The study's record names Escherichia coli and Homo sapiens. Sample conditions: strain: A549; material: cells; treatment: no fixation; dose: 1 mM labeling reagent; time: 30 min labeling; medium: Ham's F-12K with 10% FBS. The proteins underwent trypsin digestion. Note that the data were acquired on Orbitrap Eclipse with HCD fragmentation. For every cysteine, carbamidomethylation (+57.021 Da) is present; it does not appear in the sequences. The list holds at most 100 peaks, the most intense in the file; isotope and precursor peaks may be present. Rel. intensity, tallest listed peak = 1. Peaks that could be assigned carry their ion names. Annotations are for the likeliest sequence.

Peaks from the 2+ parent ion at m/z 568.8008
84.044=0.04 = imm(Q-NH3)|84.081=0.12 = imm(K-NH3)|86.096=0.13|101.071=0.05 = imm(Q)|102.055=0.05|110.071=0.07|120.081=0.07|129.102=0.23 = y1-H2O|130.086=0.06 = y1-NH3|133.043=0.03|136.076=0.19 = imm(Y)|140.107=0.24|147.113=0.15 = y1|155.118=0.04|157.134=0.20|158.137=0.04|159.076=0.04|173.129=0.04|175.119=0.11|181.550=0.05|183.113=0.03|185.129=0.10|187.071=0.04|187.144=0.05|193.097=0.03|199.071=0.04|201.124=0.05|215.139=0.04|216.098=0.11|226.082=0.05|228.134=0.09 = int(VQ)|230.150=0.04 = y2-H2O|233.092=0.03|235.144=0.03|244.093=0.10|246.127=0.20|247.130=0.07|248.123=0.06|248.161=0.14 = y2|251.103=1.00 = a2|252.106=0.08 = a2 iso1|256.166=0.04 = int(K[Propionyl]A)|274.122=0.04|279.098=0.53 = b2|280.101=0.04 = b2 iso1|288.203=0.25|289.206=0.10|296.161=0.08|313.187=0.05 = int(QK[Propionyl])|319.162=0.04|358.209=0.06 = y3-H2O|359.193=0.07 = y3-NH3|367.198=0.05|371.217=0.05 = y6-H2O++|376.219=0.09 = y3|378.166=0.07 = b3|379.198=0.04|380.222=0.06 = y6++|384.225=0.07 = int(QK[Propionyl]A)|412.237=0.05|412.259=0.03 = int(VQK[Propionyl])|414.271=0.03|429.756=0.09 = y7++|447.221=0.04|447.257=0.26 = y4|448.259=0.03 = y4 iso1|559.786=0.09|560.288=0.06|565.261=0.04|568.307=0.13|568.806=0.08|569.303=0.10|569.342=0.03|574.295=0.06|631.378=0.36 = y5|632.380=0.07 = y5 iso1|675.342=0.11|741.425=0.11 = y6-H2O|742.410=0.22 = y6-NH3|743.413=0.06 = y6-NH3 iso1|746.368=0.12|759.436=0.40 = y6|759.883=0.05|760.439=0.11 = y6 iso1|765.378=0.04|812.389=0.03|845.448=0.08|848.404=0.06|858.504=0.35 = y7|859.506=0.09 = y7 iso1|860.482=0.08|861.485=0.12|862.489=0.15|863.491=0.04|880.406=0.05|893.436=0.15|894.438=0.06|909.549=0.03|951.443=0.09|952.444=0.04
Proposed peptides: {"DYVQK[Propionyl]AQTK": "90%"}
Mods: propionylation on K5
Elemental formula: C50H81N13O17
Calculated monoisotopic mass: 1135.5873 Da
Matched intensity: 54%
Bond coverage: 7 of 8
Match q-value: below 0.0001
Precursor neutral mass: 1135.587 Da
Residues the ladder does not order: D1-Y2